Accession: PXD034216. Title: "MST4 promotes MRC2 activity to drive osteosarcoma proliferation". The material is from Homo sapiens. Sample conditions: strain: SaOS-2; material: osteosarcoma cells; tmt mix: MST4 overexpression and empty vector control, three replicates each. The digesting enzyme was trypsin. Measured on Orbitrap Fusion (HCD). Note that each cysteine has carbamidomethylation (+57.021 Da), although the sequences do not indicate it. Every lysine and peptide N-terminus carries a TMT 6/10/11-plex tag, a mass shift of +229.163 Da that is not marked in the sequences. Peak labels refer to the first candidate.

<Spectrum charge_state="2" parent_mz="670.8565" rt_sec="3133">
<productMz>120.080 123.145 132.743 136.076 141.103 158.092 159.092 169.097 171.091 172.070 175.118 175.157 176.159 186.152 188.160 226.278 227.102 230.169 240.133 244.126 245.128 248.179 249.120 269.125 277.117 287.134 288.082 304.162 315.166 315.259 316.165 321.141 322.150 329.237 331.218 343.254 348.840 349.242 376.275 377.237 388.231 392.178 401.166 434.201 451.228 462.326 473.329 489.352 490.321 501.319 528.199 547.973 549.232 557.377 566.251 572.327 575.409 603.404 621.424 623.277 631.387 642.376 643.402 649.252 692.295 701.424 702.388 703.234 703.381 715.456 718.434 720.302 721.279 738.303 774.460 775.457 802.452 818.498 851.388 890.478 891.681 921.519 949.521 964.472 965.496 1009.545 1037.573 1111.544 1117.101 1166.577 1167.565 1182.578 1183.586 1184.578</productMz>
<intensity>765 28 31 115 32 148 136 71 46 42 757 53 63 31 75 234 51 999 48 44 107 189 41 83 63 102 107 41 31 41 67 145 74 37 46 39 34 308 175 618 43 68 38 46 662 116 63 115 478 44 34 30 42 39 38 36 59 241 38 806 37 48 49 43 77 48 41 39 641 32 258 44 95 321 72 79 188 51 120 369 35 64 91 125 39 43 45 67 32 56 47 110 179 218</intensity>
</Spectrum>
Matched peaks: 175.118 y(1) +R; 304.162 y(2) +E; 451.228 y(3) +F; 566.251 y(4) +D; 623.277 y(5) +G; 738.303 y(6) +N[Deamidated]; 851.388 y(7) +L; 964.472 y(8) +I; 377.237 b(1) +F; 490.321 b(2) +I; 603.404 b(3) +L; 718.434 b(4) +N[Deamidated]; 775.457 b(5) +G; 890.478 b(6) +D; 158.092 y(1)-NH3; 287.134 y(2)-NH3; 434.201 y(3)-NH3; 549.232 y(4)-NH3; 721.279 y(6)-NH3; 349.242 a(1); 462.326 a(2); 575.409 a(3); 277.117 FE internal; 288.082 N[Deamidated]GD internal; 401.166 LN[Deamidated]GD internal; 120.080 Imm-F; 230.169 intact tag
First choice: FILN[Deamidated]GDFER, probability 99%
PTMs: deamidation on N4 | Molecular formula: C59[13C]4H94N13[15N]O18 | Calculated monoisotopic mass: 1339.6975 Da | Precursor error: +0.7 ppm | Matched intensity: 60% | Backbone bonds with an ion: 8 of 8 | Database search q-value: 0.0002 | Source protein: Contactin-associated protein 1 (CNTNAP1, P78357) | Observed mass: 1339.698 Da | Order not fixed by the main ion series: none